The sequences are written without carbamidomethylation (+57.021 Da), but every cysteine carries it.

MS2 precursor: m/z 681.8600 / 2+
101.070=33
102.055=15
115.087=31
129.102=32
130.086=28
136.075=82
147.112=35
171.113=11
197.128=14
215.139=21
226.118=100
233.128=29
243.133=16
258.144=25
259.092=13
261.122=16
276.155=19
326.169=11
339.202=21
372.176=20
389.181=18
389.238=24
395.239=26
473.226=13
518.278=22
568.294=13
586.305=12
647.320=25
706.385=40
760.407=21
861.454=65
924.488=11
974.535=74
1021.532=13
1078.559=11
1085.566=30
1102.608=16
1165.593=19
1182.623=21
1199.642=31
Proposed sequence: YPQLTLEELEK
Posterior probability: 99%
Precursor mass error: -1.8 ppm
Explained intensity: 80%
Backbone bonds with an ion: 10 of 10
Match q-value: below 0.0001
Protein: Carbamoyltransferase YgeW (HMPREF9195_00459, A0AA87TH88)
Measured neutral mass: 1361.705 Da
Order not shown by the fragments: none
Assigned peaks: y1 (147.112), y2 (276.155), y3 (389.238), y4 (518.278), y5 (647.320), y6 (760.407), y7 (861.454), y8 (974.535), y10 (1199.642), b2 (261.122), b3 (389.181), y1-18 (129.102), y1-17 (130.086), y2-18 (258.144), y9-17 (1085.566), y10-17 (1182.623), a2 (233.128), int. LT-18 (197.128), int. LT (215.139), int. PQ (226.118), int. LE (243.133), int. EE (259.092), int. PQL (339.202), int. LEE (372.176), int. TLEE (473.226), immonium Q (101.070), immonium E (102.055), immonium Y (136.075)

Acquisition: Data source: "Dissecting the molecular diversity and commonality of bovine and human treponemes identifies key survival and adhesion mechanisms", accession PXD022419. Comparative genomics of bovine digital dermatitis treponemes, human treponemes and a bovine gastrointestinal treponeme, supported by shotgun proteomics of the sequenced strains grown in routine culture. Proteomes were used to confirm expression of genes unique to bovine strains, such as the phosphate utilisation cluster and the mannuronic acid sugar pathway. Digestion protease: trypsin. For these measurements the instrument was Q Exactive.